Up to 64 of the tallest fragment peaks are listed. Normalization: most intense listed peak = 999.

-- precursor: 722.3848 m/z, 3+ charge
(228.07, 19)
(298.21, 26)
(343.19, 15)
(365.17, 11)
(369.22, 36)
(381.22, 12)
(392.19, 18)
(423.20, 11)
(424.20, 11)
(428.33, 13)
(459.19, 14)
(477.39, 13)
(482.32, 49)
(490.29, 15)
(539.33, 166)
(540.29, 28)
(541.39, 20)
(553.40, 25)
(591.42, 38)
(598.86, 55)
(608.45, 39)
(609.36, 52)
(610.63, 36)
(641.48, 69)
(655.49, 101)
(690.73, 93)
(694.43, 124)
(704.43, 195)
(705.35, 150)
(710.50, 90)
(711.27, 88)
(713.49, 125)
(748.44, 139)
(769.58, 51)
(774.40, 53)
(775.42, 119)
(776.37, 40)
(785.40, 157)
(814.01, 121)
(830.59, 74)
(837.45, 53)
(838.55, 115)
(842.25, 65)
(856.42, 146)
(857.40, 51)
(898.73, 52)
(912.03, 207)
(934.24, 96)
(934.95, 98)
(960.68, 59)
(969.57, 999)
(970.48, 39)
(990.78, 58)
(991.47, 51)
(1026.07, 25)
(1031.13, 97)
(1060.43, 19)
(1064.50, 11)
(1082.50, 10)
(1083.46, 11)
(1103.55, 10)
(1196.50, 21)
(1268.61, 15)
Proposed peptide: NLDFQDVLDK(+8)LADMGIAIR(+10) - 0.99
Mods: a heavy SILAC label on K10 and a heavy SILAC label on R19 | Intensity explained: 60% | Cleavages seen: 13 of 18 | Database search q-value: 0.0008 | Order not shown by the fragments: L2-D3, D6-D9, I18-R19
Peak assignments: y2 at 298.21; y3 at 369.22; y4 at 482.32; y5 at 539.33; y7 at 785.40; y8 at 856.42; y14 2+ at 774.40; y15 2+ at 838.55; y16 2+ at 912.03; y16 3+ at 608.45; y18 2+ at 1026.07; b9 at 1060.43; b10 at 1196.50; b10 2+ at 598.86; b11 2+ at 655.49; b12 2+ at 690.73; b13 2+ at 748.44; b14 2+ at 814.01; b15 2+ at 842.25; b17 2+ at 934.95; y17-H2O 2+ at 960.68; y9 or y17 2+ at 969.57; y5 M+1 at 540.29; y8 M+1 at 857.40

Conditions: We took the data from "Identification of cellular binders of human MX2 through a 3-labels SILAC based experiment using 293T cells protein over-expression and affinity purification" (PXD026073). Source species: Homo sapiens. The study searches for cellular proteins that bind the interferon-induced antiviral protein MX2 in human 293T cells. Tagged MX2, MX1, the MX2 R11-13A mutant, GFP or GFP fused to the MX2 amino-terminal domain, or empty vector were over-expressed in cells labelled by 3-plex SILAC, affinity purified, pooled and compared by binding protein ratios. Recorded for this sample: strain: 293T; material: cell lysate; extract: streptavidin affinity purification. Protein cleavage by trypsin. Tandem mass spectra were obtained on LTQ Orbitrap Velos. Fragment m/z values are accurate only to about 0.5.